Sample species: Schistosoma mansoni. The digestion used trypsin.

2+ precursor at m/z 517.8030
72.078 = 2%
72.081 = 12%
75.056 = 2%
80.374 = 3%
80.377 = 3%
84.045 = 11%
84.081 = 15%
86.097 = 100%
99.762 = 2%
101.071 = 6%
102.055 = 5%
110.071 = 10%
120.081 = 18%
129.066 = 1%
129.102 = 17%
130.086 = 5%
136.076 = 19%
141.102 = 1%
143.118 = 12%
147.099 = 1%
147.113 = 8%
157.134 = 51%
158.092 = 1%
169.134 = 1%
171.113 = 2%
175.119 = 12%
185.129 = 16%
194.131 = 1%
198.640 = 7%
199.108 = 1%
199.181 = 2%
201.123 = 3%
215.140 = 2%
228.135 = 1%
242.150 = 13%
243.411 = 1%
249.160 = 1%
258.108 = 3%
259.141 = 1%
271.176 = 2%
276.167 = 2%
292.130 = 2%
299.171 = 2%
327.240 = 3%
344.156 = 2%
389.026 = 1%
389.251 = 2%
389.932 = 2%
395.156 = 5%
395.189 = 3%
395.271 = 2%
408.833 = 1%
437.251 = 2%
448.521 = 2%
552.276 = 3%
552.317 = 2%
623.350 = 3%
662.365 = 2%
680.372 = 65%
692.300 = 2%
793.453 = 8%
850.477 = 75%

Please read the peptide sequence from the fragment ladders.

For precursor m/z 517.8030 and charge 2+: neutral mass 1033.591 Da.

y fragments, read from the C-terminus, starting with one water and one proton (19.018):
y1 175.119: +156.101 = R
y2 276.167: +101.048 = T
y3 389.251: +113.084 = L/I
y4 552.317: +163.066 = Y
y5 623.350: +71.033 = A
y6 680.372: +57.022 = G
y7 793.453: +113.081 = L/I
y8 850.477: +57.024 = G
From the last y ion to the intact peptide (MH+): 184.12 = a gap consistent with A + L/I

b ions in order from the N-terminus, measured from a proton (1.007):
b2 185.129: +184.122 = a gap consistent with A + L/I
b3 242.150: +57.021 = G

Putting the steps together: (184.122 Da)GLGAYLTR. This is not a full sequence. Mass does not tell L from I, so L stands for either.

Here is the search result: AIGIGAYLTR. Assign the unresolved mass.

184.122 = AI (calculated 184.121)
The peptide's calculated mass is 1033.592 Da.

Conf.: 0.99
Assignments: y1 175.119, y2 276.167, y3 389.251, y4 552.317, y5 623.350, y6 680.372, y7 793.453, y8 850.477, b2 185.129, b3 242.150, y1-17 158.092, y2-17 259.141, y6-18 662.365, a2 157.134, internal GA-28 101.071, internal GA 129.066, internal IG-28 143.118, internal IG 171.113, internal LT 215.140, internal GIG 228.135, internal GAY 292.130, internal GIGA 299.171, immonium L/I 86.097, immonium Y 136.076